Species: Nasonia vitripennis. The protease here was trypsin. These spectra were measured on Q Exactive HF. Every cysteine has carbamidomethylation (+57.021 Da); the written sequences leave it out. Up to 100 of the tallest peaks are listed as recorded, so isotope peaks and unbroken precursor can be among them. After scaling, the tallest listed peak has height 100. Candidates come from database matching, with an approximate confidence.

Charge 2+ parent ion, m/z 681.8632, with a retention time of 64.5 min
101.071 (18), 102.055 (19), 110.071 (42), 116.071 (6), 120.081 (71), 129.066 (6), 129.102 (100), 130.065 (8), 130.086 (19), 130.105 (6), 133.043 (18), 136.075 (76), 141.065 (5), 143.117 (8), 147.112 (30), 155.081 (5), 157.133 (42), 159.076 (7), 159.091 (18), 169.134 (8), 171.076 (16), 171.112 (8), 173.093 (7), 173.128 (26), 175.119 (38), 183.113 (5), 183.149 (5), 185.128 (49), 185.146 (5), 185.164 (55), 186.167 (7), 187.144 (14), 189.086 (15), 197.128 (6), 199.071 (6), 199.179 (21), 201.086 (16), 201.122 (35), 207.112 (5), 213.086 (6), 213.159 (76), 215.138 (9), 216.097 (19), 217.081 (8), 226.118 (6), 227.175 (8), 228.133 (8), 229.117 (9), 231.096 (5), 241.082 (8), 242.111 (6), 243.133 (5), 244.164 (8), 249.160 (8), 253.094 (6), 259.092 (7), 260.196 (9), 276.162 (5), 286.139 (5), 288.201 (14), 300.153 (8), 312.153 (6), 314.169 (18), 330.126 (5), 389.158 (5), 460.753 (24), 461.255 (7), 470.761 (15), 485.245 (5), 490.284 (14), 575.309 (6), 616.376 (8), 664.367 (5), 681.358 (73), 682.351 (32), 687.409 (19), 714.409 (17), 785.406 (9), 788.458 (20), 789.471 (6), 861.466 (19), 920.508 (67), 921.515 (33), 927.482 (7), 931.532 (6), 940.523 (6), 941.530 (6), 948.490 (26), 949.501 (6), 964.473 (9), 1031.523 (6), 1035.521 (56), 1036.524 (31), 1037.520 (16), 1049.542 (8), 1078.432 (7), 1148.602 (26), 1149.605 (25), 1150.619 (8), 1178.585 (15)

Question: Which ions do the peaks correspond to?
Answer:
ion	m/z
y1	147.112
y2	260.196
y4	490.284
y8	920.508
y8++	460.753
y9	1049.542
y10	1178.585
b2	185.128
b3	314.169
y1-H2O	129.102
y1-NH3	130.086
y9-H2O	1031.523
a2	157.133
internal AEE	330.126
immonium E	102.055
immonium F	120.081
y1-H2O isotope	130.105
y8++ isotope	461.255
y8 isotope	921.515

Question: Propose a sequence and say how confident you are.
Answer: LAEEPSFVTELK
Match probability: 0.99
Probable second peptide in the scan: VLLSCTATNILR, 2+, precursor 680.89. Ions: y1 175.119, b2 213.159, y2 288.201, y5 616.376, y6 687.409, y7 788.458, y8 948.490, y9 1035.521, y10 1148.602